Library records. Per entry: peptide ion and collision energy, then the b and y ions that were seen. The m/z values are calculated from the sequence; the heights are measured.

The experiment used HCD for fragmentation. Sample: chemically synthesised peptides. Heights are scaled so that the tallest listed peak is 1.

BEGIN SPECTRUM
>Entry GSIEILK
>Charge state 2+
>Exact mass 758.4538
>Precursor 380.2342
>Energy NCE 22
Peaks
add_peak(145.061, 0.35) [b2]
add_peak(147.113, 0.22) [y1]
add_peak(258.145, 0.04) [b3]
add_peak(260.197, 0.18) [y2]
add_peak(308.207, 0.49) [y5^2+]
add_peak(351.723, 0.19) [y6^2+]
add_peak(373.281, 0.24) [y3]
add_peak(387.187, 0.06) [b4]
add_peak(500.271, 0.05) [b5]
add_peak(502.324, 1.00) [y4]
add_peak(613.356, 0.01) [b6]
add_peak(615.408, 0.93) [y5]
add_peak(702.440, 0.01) [y6]
END SPECTRUM

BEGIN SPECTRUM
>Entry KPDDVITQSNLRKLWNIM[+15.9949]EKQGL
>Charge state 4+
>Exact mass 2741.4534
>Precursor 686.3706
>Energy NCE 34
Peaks
add_peak(132.102, 0.74) [y1]
add_peak(159.095, 0.59) [immonium W]
add_peak(189.123, 0.50) [y2]
add_peak(226.155, 0.56) [b2]
add_peak(317.182, 0.35) [y3]
add_peak(334.684, 0.03) [b6^2+]
add_peak(341.182, 0.35) [b3]
add_peak(361.181, 0.09) [y6^2+]
add_peak(385.208, 0.15) [b7^2+]
add_peak(417.723, 0.09) [y7^2+]
add_peak(445.277, 0.47) [y4]
add_peak(456.209, 0.29) [b4]
add_peak(536.974, 0.06) [b14^3+]
add_peak(555.277, 1.00) [b5]
add_peak(574.320, 0.38) [y5]
add_peak(599.000, 0.12) [b15^3+]
add_peak(616.005, 0.06) [y15^3+]
add_peak(624.326, 0.03) [y10^2+]
add_peak(637.015, 0.06) [b16^3+]
add_peak(668.361, 0.74) [b6]
add_peak(684.367, 0.15) [b12^2+]
add_peak(692.374, 0.09) [y17^3+]
add_peak(721.355, 0.65) [y6]
add_peak(730.068, 0.06) [y18^3+]
add_peak(748.415, 0.15) [b13^2+]
add_peak(766.735, 0.09) [b19^3+]
add_peak(769.409, 0.24) [b7]
add_peak(801.434, 0.09) [y20^3+]
add_peak(804.957, 0.15) [b14^2+]
add_peak(809.434, 0.15) [b20^3+]
add_peak(834.439, 0.32) [y7]
add_peak(839.776, 0.06) [y21^3+]
add_peak(872.127, 0.24) [y22^3+]
add_peak(879.988, 0.12) [y14^2+]
add_peak(897.468, 0.12) [b8]
add_peak(897.997, 0.09) [b15^2+]
add_peak(923.504, 0.15) [y15^2+]
add_peak(948.482, 0.12) [y8]
add_peak(955.018, 0.18) [b16^2+]
add_peak(987.533, 0.09) [y16^2+]
add_peak(1011.560, 0.09) [b17^2+]
add_peak(1038.057, 0.18) [y17^2+]
add_peak(1094.599, 0.12) [y18^2+]
add_peak(1149.599, 0.09) [b19^2+]
END SPECTRUM

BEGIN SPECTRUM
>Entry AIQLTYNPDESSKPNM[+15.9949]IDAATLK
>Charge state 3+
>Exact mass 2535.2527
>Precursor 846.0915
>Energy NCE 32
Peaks
add_peak(147.113, 0.15) [y1]
add_peak(185.128, 0.46) [b2]
add_peak(260.197, 0.16) [y2]
add_peak(313.187, 1.00) [b3]
add_peak(361.245, 0.18) [y3]
add_peak(426.271, 0.12) [b4]
add_peak(432.282, 0.11) [y4]
add_peak(503.319, 0.28) [y5]
add_peak(527.319, 0.09) [b5]
add_peak(545.284, 0.08) [y10^2+]
add_peak(609.332, 0.03) [y11^2+]
add_peak(618.346, 0.12) [y6]
add_peak(652.848, 0.02) [y12^2+]
add_peak(690.382, 0.02) [b6]
add_peak(696.364, 0.06) [y13^2+]
add_peak(731.430, 0.05) [y7]
add_peak(760.885, 0.11) [y14^2+]
add_peak(804.425, 0.03) [b7]
add_peak(818.398, 0.06) [y15^2+]
add_peak(866.925, 0.72) [y16^2+]
add_peak(878.465, 0.03) [y8]
add_peak(923.946, 0.24) [y17^2+]
add_peak(992.508, 0.02) [y9]
add_peak(1005.478, 0.21) [y18^2+]
add_peak(1056.002, 0.25) [y19^2+]
add_peak(1089.561, 0.46) [y10]
add_peak(1112.544, 0.14) [y20^2+]
add_peak(1176.573, 0.03) [y21^2+]
add_peak(1217.656, 0.05) [y11]
add_peak(1304.688, 0.04) [y12]
add_peak(1391.720, 0.06) [y13]
add_peak(1520.762, 0.02) [y14]
add_peak(1635.789, 0.01) [y15]
add_peak(1732.842, 0.06) [y16]
END SPECTRUM

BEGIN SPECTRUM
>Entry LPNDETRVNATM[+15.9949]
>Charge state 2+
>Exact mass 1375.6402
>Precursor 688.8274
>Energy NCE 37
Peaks
add_peak(166.053, 1.00) [y1]
add_peak(211.144, 0.15) [b2]
add_peak(267.101, 0.54) [y2]
add_peak(325.187, 0.03) [b3]
add_peak(338.138, 0.05) [y3]
add_peak(413.706, 0.01) [b7^2+]
add_peak(440.214, 0.05) [b4]
add_peak(452.181, 0.01) [y4]
add_peak(520.262, 0.05) [b9^2+]
add_peak(551.249, 0.02) [y5]
add_peak(555.781, 0.01) [b10^2+]
add_peak(632.285, 0.16) [y11^2+]
add_peak(670.304, 0.03) [b6]
add_peak(707.350, 0.08) [y6]
add_peak(808.398, 0.24) [y7]
add_peak(826.405, 0.09) [b7]
add_peak(925.474, 0.02) [b8]
add_peak(937.441, 0.20) [y8]
add_peak(1039.517, 0.11) [b9]
add_peak(1052.468, 0.34) [y9]
add_peak(1110.554, 0.05) [b10]
add_peak(1166.511, 0.59) [y10]
add_peak(1211.601, 0.04) [b11]
add_peak(1263.563, 0.09) [y11]
END SPECTRUM

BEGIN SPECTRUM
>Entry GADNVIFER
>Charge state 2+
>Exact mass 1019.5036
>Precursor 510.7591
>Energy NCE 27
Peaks
add_peak(129.066, 0.11) [b2]
add_peak(175.119, 0.06) [y1]
add_peak(244.093, 0.06) [b3]
add_peak(304.162, 0.07) [y2]
add_peak(358.136, 0.07) [b4]
add_peak(451.230, 0.47) [y3]
add_peak(457.204, 0.15) [b5]
add_peak(564.314, 1.00) [y4]
add_peak(570.288, 0.02) [b6]
add_peak(663.382, 0.17) [y5]
add_peak(777.425, 0.12) [y6]
add_peak(892.452, 0.13) [y7]
END SPECTRUM

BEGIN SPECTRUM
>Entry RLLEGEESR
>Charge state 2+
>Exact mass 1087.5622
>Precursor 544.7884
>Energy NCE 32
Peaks
add_peak(175.119, 0.19) [y1]
add_peak(262.151, 1.00) [y2]
add_peak(270.192, 0.03) [b2]
add_peak(383.277, 0.05) [b3]
add_peak(391.194, 0.15) [y3]
add_peak(512.319, 0.19) [b4]
add_peak(520.236, 0.01) [y4]
add_peak(569.341, 0.04) [b5]
add_peak(577.258, 0.20) [y5]
add_peak(698.383, 0.25) [b6]
add_peak(706.300, 0.06) [y6]
add_peak(819.384, 0.14) [y7]
add_peak(827.426, 0.66) [b7]
add_peak(914.458, 0.11) [b8]
add_peak(932.468, 0.22) [y8]
END SPECTRUM

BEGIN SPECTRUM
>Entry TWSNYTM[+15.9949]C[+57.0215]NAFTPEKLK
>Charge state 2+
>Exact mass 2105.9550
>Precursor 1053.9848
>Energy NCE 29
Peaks
add_peak(147.113, 0.05) [y1]
add_peak(260.197, 0.16) [y2]
add_peak(288.134, 0.46) [b2]
add_peak(375.166, 0.05) [b3]
add_peak(388.292, 0.17) [y3]
add_peak(517.334, 0.05) [y4]
add_peak(614.387, 1.00) [y5]
add_peak(652.273, 0.12) [b5]
add_peak(715.435, 0.33) [y6]
add_peak(809.884, 0.10) [y13^2+]
add_peak(862.503, 0.17) [y7]
add_peak(866.905, 0.11) [y14^2+]
add_peak(900.356, 0.05) [b7]
add_peak(910.421, 0.33) [y15^2+]
add_peak(933.540, 0.10) [y8]
add_peak(1047.583, 0.15) [y9]
add_peak(1207.614, 0.27) [y10]
add_peak(1354.649, 0.14) [y11]
add_peak(1455.697, 0.30) [y12]
add_peak(1819.835, 0.11) [y15]
END SPECTRUM

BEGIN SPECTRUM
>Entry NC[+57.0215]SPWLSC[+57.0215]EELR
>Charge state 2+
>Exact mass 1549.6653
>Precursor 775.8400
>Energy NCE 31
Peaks
add_peak(175.119, 0.12) [y1]
add_peak(275.081, 0.77) [b2]
add_peak(288.203, 0.14) [y2]
add_peak(362.113, 0.19) [b3]
add_peak(417.246, 0.07) [y3]
add_peak(459.166, 0.01) [b4]
add_peak(546.288, 0.05) [y4]
add_peak(546.761, 0.01) [y8^2+]
add_peak(595.287, 0.17) [y9^2+]
add_peak(638.803, 0.02) [y10^2+]
add_peak(645.245, 0.02) [b5]
add_peak(706.319, 0.14) [y5]
add_peak(758.329, 0.01) [b6]
add_peak(793.351, 0.66) [y6]
add_peak(906.435, 0.42) [y7]
add_peak(1092.514, 0.20) [y8]
add_peak(1189.567, 1.00) [y9]
add_peak(1276.599, 0.36) [y10]
END SPECTRUM

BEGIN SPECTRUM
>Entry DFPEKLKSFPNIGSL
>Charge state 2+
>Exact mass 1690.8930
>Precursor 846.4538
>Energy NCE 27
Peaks
add_peak(132.102, 0.10) [y1]
add_peak(219.134, 0.12) [y2]
add_peak(263.103, 0.15) [b2]
add_peak(360.155, 0.06) [b3]
add_peak(389.239, 0.07) [y4]
add_peak(489.198, 0.06) [b4]
add_peak(600.335, 0.49) [y6]
add_peak(617.293, 0.06) [b5]
add_peak(652.338, 0.12) [b11^2+]
add_peak(708.880, 0.15) [b12^2+]
add_peak(715.406, 1.00) [y13^2+]
add_peak(730.377, 0.15) [b6]
add_peak(747.404, 0.11) [y7]
add_peak(780.906, 0.18) [b14^2+]
add_peak(788.940, 0.27) [y14^2+]
add_peak(858.472, 0.08) [b7]
add_peak(962.531, 0.17) [y9]
add_peak(1075.615, 0.13) [y10]
add_peak(1092.572, 0.12) [b9]
END SPECTRUM

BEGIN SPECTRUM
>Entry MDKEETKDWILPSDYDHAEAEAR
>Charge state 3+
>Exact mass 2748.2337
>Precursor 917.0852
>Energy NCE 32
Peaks
add_peak(175.119, 0.11) [y1]
add_peak(246.156, 0.28) [y2]
add_peak(375.170, 0.04) [b3]
add_peak(392.191, 0.14) [y7^2+]
add_peak(446.236, 0.12) [y4]
add_peak(489.216, 0.03) [b8^2+]
add_peak(504.212, 0.13) [b4]
add_peak(531.236, 0.10) [y9^2+]
add_peak(575.278, 0.18) [y5]
add_peak(582.255, 0.11) [b9^2+]
add_peak(588.749, 0.08) [y10^2+]
add_peak(632.265, 0.07) [y11^2+]
add_peak(633.255, 0.11) [b5]
add_peak(638.798, 0.10) [b10^2+]
add_peak(646.315, 0.29) [y6]
add_peak(680.792, 1.00) [y12^2+]
add_peak(695.340, 0.05) [b11^2+]
add_peak(734.303, 0.09) [b6]
add_peak(737.334, 0.31) [y13^2+]
add_peak(783.374, 0.44) [y7]
add_peak(793.876, 0.05) [y14^2+]
add_peak(862.398, 0.11) [b7]
add_peak(898.401, 0.17) [y8]
add_peak(977.424, 0.05) [b8]
add_peak(1061.465, 0.16) [y9]
add_peak(1163.504, 0.10) [b9]
add_peak(1176.492, 0.07) [y10]
add_peak(1263.524, 0.12) [y11]
add_peak(1276.588, 0.17) [b10]
add_peak(1360.576, 0.98) [y12]
add_peak(1389.672, 0.19) [b11]
add_peak(1473.661, 0.19) [y13]
add_peak(1586.745, 0.04) [y14]
END SPECTRUM

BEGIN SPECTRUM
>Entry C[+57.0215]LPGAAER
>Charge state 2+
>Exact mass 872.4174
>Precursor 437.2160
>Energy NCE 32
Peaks
add_peak(175.119, 0.07) [y1]
add_peak(274.122, 0.07) [b2]
add_peak(300.659, 0.26) [y6^2+]
add_peak(375.199, 0.02) [y3]
add_peak(446.236, 0.04) [y4]
add_peak(503.257, 0.16) [y5]
add_peak(600.310, 1.00) [y6]
END SPECTRUM

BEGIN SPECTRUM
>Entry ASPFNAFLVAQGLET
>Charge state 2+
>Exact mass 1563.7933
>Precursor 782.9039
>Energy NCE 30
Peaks
add_peak(120.066, 0.50) [y1]
add_peak(159.076, 0.13) [b2]
add_peak(249.108, 0.73) [y2]
add_peak(256.129, 0.10) [b3]
add_peak(362.192, 0.13) [y3]
add_peak(403.198, 0.10) [b4]
add_peak(419.214, 0.27) [y4]
add_peak(517.241, 0.50) [b5]
add_peak(547.272, 0.63) [y5]
add_peak(588.278, 0.73) [b6]
add_peak(618.309, 1.00) [y6]
add_peak(735.346, 0.43) [b7]
add_peak(848.430, 0.60) [b8]
add_peak(947.499, 0.63) [b9]
add_peak(977.530, 0.07) [y9]
add_peak(1018.536, 0.23) [b10]
add_peak(1146.594, 0.07) [b11]
add_peak(1203.616, 0.40) [b12]
add_peak(1316.700, 0.03) [b13]
END SPECTRUM